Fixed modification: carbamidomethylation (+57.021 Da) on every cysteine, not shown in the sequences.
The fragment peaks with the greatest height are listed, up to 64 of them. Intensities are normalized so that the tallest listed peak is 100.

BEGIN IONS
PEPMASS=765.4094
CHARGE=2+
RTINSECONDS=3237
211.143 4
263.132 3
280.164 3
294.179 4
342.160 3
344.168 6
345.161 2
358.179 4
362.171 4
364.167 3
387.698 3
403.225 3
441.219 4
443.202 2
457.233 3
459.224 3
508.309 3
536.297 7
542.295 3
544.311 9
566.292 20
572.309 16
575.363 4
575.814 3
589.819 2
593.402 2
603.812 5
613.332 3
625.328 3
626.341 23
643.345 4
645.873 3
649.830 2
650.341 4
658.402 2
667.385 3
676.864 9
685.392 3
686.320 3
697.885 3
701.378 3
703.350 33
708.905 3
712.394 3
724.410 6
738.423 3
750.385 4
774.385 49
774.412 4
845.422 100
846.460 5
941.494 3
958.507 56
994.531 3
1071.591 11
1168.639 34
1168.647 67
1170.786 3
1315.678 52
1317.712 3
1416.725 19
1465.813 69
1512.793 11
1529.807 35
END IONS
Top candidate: ITM[+15.9949]PLIAAHYLDR
Est. probability: 99%
Modifications: oxidation on M3; Elemental formula: C69H112N18O19S; Theoretical neutral mass: 1528.8072 Da; Precursor error: -1.9 ppm; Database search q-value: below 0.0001; Protein match: Complement component c3b, tandem duplicate 2 (LOC109047018, A0A8C2FSH7); Residues: 1081-1093; Neutral mass: 1528.804 Da
Assigned peaks: 211.143 int(PL), 358.179 int(M[+15.9949]PL), 362.171 b3, 387.698 y6^2, 403.225 y3, 441.219 b4-H2O, 443.202 int(AAHY), 459.224 b4, 508.309 b5-CH4SO, 536.297 y9^2, 544.311 a5, 566.292 y4, 572.309 b5, 575.814 y10-H2O^2, 649.830 y11-NH3^2, 667.385 b6-H2O, 685.392 b6, 686.320 y5-NH3, 703.350 y5, 738.423 b7-H2O, 774.385 y6, 845.422 y7, 958.507 y8, 1071.591 y9, 1168.647 y10, 1315.678 y11, 1416.725 y12, 1529.807 parent

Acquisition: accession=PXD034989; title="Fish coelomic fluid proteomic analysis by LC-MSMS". Digestion: trypsin. Mass spectrometer: timsTOF Pro.